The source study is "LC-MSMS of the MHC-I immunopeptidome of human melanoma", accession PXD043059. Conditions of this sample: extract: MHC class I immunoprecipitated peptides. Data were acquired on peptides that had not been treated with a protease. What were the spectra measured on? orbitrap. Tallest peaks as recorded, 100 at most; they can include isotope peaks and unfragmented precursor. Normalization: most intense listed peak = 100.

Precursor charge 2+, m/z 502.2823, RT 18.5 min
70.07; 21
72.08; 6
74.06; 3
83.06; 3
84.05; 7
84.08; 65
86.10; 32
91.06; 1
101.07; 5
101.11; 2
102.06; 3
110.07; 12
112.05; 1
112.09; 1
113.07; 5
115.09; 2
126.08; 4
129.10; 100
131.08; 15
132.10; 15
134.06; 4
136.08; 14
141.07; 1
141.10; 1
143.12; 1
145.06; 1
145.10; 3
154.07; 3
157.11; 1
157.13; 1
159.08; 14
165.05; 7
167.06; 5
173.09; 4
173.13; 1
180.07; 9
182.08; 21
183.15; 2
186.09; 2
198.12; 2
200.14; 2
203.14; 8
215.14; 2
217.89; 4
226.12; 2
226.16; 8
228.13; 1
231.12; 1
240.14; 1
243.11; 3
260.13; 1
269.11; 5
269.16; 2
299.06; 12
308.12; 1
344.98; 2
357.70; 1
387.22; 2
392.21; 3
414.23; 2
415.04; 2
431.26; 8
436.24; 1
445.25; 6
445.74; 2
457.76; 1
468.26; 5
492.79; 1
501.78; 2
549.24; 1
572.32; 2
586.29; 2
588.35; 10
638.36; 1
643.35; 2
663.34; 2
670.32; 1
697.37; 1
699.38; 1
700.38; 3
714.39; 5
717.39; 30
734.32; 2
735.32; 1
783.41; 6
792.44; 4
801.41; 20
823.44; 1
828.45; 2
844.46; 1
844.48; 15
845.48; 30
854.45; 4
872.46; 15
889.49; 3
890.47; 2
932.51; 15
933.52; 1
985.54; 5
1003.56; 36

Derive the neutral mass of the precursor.
M = (m/z − 1.00728) × 2 = 1002.550 Da.

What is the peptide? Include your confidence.
ASKERQTAL
Reliability: 99%
Close rivals: none

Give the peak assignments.
T immonium = 74.06 | E-H2O immonium = 84.05 | K-NH3 immonium = 84.08 | L/I immonium = 86.10 | Q immonium = 101.07 | K immonium = 101.11 | E immonium = 102.06 | R-NH3 immonium = 112.09 | a2 = 131.08 | y1 = 132.10 | b2-H2O = 141.07 | b2 = 159.08 | y2 = 203.14 | b3-H2O = 269.16 | b7-H2O++ = 392.21 | y4-H2O = 414.23 | y8-H2O++ = 457.76 | b5 = 572.32 | y5 = 588.35 | y6-H2O = 699.38 | b6 = 700.38 | y6 = 717.39 | b7-H2O = 783.41 | b7 = 801.41 | y7-NH3 = 828.45 | a8 = 844.46 | y7 = 845.48 | b8-H2O = 854.45 | b8 = 872.46 | y8 = 932.51 | parent = 1003.56

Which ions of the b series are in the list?
b2, b5, b6, b7 and b8.

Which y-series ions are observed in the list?
y1, y2, y5, y6, y7 and y8.

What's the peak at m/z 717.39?
At m/z 717.39: y6, corresponding to the last 6 residues (ERQTAL), charge 1+.